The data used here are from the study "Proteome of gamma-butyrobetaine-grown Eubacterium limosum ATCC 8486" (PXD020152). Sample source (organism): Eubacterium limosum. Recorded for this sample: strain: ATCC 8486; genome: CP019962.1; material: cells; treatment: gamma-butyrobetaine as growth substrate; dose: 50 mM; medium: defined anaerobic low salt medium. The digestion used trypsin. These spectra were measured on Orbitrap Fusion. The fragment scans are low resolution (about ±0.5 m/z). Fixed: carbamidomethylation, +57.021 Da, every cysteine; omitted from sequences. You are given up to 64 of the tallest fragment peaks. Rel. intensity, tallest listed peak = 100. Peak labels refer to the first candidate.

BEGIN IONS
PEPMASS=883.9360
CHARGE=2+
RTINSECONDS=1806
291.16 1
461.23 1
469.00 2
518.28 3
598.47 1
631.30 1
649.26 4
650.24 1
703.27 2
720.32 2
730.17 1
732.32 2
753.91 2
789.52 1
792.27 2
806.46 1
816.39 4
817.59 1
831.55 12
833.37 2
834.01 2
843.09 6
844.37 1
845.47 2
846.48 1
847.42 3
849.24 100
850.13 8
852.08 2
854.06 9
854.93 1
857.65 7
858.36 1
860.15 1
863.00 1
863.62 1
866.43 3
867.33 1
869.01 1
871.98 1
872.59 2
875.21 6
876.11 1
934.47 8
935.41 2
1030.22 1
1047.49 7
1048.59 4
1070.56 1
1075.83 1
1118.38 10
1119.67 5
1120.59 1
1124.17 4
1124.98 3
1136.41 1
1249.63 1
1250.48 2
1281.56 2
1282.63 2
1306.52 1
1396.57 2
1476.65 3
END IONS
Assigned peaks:
291.16	y3 +GSK
518.28	y6 +GGL
732.32	y8 +TL
847.42	y9 +D
934.47	y10 +S
1047.49	y11 +L
649.26	b5
1476.65	b14
703.27	b6-NH3
816.39	b7-NH3
1118.38	b10-H2O or y12
650.24	b5 iso1
935.41	y10 iso1
1048.59	y11 iso1
Peptide call: NEQNYALSDTLGGLGSK, probability 0.99
Modified residues: none
Molecular formula: C74H119N21O29
Intensity explained: 20%
Cleavages seen: 7 of 16
Protein's organism: Eubacterium limosum